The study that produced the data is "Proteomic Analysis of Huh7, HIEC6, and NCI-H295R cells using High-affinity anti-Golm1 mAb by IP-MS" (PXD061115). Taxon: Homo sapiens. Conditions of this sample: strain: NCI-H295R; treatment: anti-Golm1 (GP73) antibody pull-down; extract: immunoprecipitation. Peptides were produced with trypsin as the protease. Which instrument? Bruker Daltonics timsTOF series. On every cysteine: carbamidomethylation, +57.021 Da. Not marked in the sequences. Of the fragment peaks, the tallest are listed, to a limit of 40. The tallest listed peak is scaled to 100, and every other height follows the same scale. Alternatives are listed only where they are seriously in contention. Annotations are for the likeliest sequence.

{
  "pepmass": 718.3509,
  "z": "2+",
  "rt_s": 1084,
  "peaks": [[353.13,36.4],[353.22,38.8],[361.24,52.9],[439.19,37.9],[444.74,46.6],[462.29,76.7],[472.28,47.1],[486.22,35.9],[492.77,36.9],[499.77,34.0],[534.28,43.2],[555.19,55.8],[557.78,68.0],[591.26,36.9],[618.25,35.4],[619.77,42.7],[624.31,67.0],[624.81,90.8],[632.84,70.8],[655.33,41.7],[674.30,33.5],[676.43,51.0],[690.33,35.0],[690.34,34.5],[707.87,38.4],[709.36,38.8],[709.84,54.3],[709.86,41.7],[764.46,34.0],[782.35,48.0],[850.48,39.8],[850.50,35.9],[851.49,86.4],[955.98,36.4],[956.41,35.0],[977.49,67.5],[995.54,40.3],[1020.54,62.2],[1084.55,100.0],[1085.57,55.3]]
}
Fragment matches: b4 439.19, y4 462.29, y10-NH3^2 534.28, y11^2 624.31, y11^2 M+1 624.81, y6 676.43, precursor-H2O^2 709.36, precursor-NH3^2 709.84, precursor-H2O^2 M+1 709.86, y8 850.48, b9-H2O 956.41, y10 1084.55
Putative peptide: STYSM[+15.9949]SSTLTLTK - 0.99
Elemental formula: C60H102N14O24S
Cleavages seen: 6 of 12
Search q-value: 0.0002
Neutral mass: 1434.687 Da